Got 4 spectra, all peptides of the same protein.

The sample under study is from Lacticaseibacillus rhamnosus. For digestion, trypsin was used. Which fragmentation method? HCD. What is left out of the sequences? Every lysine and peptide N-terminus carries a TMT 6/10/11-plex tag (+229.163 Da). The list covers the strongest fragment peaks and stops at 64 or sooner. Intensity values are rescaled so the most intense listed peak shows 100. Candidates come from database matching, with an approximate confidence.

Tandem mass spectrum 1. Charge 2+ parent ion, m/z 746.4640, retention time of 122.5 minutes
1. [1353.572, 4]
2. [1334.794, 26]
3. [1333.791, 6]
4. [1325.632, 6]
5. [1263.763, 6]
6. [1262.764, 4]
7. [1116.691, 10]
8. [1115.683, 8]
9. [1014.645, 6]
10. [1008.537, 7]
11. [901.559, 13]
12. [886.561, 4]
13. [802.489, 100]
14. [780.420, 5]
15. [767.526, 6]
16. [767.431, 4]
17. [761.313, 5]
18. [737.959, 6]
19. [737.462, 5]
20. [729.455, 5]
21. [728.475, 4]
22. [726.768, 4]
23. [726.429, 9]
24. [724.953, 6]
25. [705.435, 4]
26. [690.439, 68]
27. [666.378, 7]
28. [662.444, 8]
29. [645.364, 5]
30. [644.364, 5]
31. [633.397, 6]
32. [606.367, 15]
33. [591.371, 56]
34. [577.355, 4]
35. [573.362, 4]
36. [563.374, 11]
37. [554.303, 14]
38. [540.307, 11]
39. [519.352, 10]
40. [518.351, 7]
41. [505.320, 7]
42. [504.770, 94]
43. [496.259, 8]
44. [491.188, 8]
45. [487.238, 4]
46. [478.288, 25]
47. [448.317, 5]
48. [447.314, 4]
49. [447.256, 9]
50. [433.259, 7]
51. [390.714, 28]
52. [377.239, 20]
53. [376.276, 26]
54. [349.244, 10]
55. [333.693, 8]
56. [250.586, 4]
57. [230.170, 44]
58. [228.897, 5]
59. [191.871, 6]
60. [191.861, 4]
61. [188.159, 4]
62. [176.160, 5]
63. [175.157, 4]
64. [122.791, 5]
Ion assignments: 230.170 = tag ion; 349.244 = a1; 376.276 = y1; 377.239 = b1; 478.288 = b2; 505.320 = y2; 563.374 = a3; 573.362 = b3-18; 591.371 = b3; 606.367 = y3; 662.444 = a4; 690.439 = b4; 705.435 = y4; 737.462 = p-18^2+; 737.959 = p-18^2+ M+1; 802.489 = y5; 886.561 = b6; 901.559 = y6; 1014.645 = y7; 1115.683 = y8; 1116.691 = y8 M+1
Top hit: FTLVPVTEK
P(correct): 0.99

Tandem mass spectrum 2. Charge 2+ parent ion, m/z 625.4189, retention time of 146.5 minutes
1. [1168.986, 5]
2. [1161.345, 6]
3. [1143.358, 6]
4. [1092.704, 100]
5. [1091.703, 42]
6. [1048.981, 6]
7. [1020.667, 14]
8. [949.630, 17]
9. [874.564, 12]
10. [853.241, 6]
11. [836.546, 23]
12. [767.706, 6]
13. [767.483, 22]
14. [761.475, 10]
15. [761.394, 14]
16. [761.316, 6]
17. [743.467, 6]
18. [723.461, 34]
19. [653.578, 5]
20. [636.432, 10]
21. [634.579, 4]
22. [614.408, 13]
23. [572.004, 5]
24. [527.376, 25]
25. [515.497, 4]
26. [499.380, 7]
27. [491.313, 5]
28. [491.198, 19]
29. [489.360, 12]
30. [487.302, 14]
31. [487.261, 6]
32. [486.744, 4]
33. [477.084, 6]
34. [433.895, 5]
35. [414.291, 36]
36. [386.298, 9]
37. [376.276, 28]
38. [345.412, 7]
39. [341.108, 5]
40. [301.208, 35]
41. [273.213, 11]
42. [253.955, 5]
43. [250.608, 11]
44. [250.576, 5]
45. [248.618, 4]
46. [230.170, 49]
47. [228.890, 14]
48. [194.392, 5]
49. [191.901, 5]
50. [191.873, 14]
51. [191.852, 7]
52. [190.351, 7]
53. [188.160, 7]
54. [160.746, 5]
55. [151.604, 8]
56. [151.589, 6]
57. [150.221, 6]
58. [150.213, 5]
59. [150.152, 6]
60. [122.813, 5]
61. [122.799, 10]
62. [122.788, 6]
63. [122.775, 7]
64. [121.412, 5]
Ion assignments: 230.170 = tag ion; 273.213 = a1; 301.208 = b1; 376.276 = y1; 386.298 = a2; 414.291 = b2; 489.360 = y2; 499.380 = a3; 527.376 = b3; 614.408 = b4; 636.432 = y3; 723.461 = y4; 743.467 = b5-18; 761.475 = b5; 836.546 = y5; 874.564 = b6; 949.630 = y6
Top hit: ALLSFLK
P(correct): 0.99

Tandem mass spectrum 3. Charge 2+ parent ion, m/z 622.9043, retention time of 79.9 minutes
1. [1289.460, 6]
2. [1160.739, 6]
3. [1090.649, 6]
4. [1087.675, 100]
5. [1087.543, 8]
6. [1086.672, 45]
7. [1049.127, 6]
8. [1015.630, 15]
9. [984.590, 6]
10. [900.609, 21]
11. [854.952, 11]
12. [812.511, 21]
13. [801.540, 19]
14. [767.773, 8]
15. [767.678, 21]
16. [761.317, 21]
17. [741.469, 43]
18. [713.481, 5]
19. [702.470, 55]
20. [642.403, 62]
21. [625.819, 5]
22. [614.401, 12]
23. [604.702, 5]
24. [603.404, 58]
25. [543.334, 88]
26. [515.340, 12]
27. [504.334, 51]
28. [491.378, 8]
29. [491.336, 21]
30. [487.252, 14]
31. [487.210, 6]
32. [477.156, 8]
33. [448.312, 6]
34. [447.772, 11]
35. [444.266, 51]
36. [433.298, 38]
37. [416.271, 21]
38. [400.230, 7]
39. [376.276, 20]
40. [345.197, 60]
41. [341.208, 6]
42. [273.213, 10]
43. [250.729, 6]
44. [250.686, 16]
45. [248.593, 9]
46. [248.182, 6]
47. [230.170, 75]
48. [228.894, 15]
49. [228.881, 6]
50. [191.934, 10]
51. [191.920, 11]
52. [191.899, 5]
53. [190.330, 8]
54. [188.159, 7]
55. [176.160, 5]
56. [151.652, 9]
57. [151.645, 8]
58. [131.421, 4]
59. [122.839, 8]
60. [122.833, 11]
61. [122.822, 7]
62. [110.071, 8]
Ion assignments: 230.170 = tag ion; 345.197 = b1; 376.276 = y1; 416.271 = a2; 433.298 = y2; 444.266 = b2; 504.334 = y3; 515.340 = a3; 543.334 = b3; 603.404 = y4; 642.403 = b4; 702.470 = y5; 713.481 = a5; 741.469 = b5; 801.540 = y6; 812.511 = b6; 900.609 = y7
Top hit: DVVVVAGK
P(correct): 0.99

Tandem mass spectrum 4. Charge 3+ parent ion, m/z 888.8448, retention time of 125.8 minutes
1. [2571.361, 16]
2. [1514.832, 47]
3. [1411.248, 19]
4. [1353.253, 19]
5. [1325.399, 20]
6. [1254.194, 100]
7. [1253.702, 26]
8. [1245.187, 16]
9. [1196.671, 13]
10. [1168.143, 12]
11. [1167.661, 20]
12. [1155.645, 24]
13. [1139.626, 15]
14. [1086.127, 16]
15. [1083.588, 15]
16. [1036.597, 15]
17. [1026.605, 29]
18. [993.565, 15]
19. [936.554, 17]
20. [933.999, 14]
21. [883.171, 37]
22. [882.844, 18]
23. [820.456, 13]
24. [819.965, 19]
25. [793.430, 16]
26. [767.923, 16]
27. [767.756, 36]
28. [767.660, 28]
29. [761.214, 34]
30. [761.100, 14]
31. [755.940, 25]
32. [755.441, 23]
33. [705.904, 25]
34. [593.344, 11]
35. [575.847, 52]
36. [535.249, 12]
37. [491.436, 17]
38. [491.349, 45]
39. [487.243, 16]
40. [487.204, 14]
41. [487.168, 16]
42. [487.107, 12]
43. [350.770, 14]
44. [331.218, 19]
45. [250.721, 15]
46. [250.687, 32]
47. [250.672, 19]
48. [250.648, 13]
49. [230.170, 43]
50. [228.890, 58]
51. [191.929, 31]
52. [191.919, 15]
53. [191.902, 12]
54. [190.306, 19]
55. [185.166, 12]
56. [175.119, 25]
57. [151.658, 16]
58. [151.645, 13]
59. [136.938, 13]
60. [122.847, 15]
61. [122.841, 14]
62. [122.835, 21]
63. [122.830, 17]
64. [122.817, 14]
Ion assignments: 175.119 = y1; 230.170 = tag ion; 331.218 = b1; 575.847 = b6^2+; 593.344 = b3; 705.904 = b8^2+; 755.441 = b9^2+; 755.940 = b9^2+ M+1; 793.430 = b5; 819.965 = b10^2+; 882.844 = p-18^3+; 883.171 = p-17^3+; 933.999 = b13^2+; 936.554 = y15^2+; 1026.605 = y10; 1036.597 = y17^2+; 1086.127 = y18^2+; 1139.626 = b17^2+; 1155.645 = y11; 1167.661 = y19^2+; 1514.832 = y14
Top hit: TYVAEKPYVEGNGLNALIVR
P(correct): 0.99

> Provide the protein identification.
UDP-N-acetylmuramyl-tripeptide synthetase (murE, A0A7Y7UI80).

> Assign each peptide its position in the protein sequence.
TYVAEKPYVEGNGLNALIVR (69-88), FTLVPVTEK (299-307), ALLSFLK (384-390), DVVVVAGK (478-485).

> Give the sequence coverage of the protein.
44 of 517 residues, which is 9%.